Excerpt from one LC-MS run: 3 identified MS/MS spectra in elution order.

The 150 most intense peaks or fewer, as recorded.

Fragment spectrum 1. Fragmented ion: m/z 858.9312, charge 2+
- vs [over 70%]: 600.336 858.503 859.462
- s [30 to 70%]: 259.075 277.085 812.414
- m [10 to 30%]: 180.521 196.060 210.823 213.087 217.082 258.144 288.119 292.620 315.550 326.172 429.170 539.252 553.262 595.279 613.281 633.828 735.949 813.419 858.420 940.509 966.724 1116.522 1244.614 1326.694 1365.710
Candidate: EM(+15.99)ISEAVKPDPDLQK at M+1 [0.90]
Monoisotopic mass: 1714.8448 Da | Share of listed intensity explained: 48% | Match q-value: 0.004 | Order not fixed by the main ion series: E1-M2, S4-V7, P9-D10, P11-K15
Fragment assignments: b2-CH4SO (213.087), int(SE) (217.082), y2-NH3 (258.144), b2-H2O (259.075), b2 (277.085), int(SEA) (288.119), b3-CH4SO (326.172), y5 (600.336), b6-CH4SO (613.281), y7 (812.414), y7 isotope (813.419), y8 (940.509), b10 (1116.522), y12 (1326.694)

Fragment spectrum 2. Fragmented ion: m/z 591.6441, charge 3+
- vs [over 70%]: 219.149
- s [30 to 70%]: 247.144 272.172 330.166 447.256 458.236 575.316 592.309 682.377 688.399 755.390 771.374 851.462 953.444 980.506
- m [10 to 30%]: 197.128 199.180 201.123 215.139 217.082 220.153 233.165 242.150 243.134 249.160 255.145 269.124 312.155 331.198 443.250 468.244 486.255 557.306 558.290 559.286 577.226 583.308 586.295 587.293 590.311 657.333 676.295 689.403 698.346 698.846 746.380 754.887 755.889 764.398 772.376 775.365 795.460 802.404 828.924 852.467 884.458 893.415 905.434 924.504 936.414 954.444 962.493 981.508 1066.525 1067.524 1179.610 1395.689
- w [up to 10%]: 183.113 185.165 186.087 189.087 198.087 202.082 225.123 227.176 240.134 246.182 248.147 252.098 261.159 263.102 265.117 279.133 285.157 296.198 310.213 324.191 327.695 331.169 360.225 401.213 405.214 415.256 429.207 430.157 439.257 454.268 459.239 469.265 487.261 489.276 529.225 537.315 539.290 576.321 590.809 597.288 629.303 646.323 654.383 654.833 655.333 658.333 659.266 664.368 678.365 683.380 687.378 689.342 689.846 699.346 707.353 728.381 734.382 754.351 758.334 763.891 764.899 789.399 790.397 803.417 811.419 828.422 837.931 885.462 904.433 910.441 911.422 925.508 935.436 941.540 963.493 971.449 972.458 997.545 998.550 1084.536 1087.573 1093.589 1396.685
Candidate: FDENAVVLLNAQGEPR at M+1 [0.90]
Monoisotopic mass: 1770.8901 Da | Share of listed intensity explained: 19% | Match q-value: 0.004 | Order not fixed by the main ion series: F1-D2, E3-A5, P15-R16
Fragment assignments: y2-NH3 (255.145), b2 (263.102), y2 (272.172), int(NAV) (285.157), y3 (401.213), int(DENA) (430.157), y4 (458.236), y4 isotope (459.239), b5 (577.226), y5 (586.295), y5 isotope (587.293), y6 (657.333), y6 isotope (658.333), b6-NH3 (659.266), b6 (676.295), y13-NH3^2 (682.377), y7-NH3 (754.351), b7-NH3 (758.334), y7 (771.374), y7 isotope (772.376), b7 (775.365), y8 (884.458), y8 isotope (885.462), y9 (997.545), y9 isotope (998.550)

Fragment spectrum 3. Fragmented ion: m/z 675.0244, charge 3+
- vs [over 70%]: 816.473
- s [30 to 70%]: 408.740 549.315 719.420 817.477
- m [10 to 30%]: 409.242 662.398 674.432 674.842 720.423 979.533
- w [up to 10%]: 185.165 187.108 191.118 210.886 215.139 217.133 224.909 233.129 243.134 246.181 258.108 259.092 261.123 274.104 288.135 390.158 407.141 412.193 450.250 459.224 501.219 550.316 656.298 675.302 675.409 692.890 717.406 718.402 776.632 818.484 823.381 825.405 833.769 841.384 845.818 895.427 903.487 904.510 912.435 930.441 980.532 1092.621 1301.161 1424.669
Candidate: IEEELGSTALYPGIGAFRV at M+1 [0.90]
Monoisotopic mass: 2021.0470 Da | Share of listed intensity explained: 66% | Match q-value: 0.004 | Order not fixed by the main ion series: I1-E2, L5-A9, G15-V19
Fragment assignments: a2 (215.139), int(YP-CO) (233.129), b2 (243.134), int(EE) (259.092), int(YP) (261.123), y8^2 (408.740), y8^2 isotope (409.242), b4 (501.219), y5 (549.315), y5 isotope (550.316), y6 (662.398), y7 (719.420), y7 isotope (720.423), y8 (816.473), y8 isotope (817.477), y8 2nd isotope (818.484), b9-H2O (912.435), b9 (930.441), y9 (979.533), y9 isotope (980.532), y10 (1092.621)

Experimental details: This sample is of Chlorobaculum tepidum TLS origin. Experimental condition: material: extracellular sulfur globules; time: 20 hours post incubation. The proteins were cleaved with trypsin. MS/MS fragmentation: HCD.